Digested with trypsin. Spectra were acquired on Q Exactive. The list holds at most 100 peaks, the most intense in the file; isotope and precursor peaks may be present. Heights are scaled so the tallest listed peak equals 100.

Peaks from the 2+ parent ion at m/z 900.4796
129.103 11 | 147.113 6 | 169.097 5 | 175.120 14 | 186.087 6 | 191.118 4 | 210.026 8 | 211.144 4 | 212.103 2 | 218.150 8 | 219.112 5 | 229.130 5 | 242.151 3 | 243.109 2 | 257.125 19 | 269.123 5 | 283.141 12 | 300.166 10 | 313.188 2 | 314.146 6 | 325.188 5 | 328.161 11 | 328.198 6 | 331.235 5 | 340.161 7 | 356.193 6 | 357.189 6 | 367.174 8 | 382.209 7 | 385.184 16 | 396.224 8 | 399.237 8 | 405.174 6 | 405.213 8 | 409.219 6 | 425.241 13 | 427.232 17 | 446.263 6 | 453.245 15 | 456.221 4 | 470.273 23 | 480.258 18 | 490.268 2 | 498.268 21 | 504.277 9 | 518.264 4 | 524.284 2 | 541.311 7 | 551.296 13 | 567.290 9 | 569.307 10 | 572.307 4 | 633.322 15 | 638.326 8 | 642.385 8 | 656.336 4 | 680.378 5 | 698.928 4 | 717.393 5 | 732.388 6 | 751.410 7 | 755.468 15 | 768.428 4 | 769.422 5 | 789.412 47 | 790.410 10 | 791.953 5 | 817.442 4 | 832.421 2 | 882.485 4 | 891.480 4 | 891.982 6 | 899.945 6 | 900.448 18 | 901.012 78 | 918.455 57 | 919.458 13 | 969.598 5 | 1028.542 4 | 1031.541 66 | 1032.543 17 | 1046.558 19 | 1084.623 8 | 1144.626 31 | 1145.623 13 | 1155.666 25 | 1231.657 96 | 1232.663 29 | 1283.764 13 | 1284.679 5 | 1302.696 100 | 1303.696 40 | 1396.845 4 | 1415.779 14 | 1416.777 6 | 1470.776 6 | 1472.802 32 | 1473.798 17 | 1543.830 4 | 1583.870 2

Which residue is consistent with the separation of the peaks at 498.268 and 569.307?
Difference 71.039, in line with alanine (A) (residue mass 71.037).

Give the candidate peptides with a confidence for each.
1. AAGGAGLASLIEGVEVTER: very strong

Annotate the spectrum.
175.120 = y(1), 186.087 = int(AGG), 229.130 = a(4), 242.151 = int(AGL), 243.109 = int(GGAG), 257.125 = b(4), 300.166 = a(5), 313.188 = int(AGLA), 328.161 = b(5), 357.189 = a(6), 367.174 = b(6)-H2O, 385.184 = b(6), 405.213 = y(3), 470.273 = a(7), 480.258 = b(7)-H2O, 498.268 = b(7), 504.277 = y(4), 541.311 = a(8), 551.296 = b(8)-H2O, 569.307 = b(8), 633.322 = y(5), 638.326 = b(9)-H2O, 656.336 = b(9), 732.388 = y(6), 751.410 = b(10)-H2O, 769.422 = b(10), 789.412 = y(7), 790.410 = y(7) iso1, 891.480 = p-H2O 2+, 891.982 = p-H2O 2+ iso1, 918.455 = y(8), 919.458 = y(8) iso1, 1031.541 = y(9), 1032.543 = y(9) iso1, 1144.626 = y(10), 1145.623 = y(10) iso1, 1231.657 = y(11), 1232.663 = y(11) iso1, 1284.679 = y(12)-H2O, 1302.696 = y(12), 1303.696 = y(12) iso1, 1415.779 = y(13), 1416.777 = y(13) iso1, 1472.802 = y(14), 1473.798 = y(14) iso1, 1543.830 = y(15)
Further peaks fit a co-eluting peptide: AFGELKADTLPLVDIAK (2+), giving 147.113 = y(1), 218.150 = y(2), 219.112 = b(2), 331.235 = y(3), 446.263 = y(4), 518.264 = b(5), 717.393 = b(7), 755.468 = y(7), 832.421 = b(8), 969.598 = y(9), 1046.558 = b(10), 1084.623 = y(10), 1155.666 = y(11), 1283.764 = y(12), 1396.845 = y(13), 1583.870 = b(15)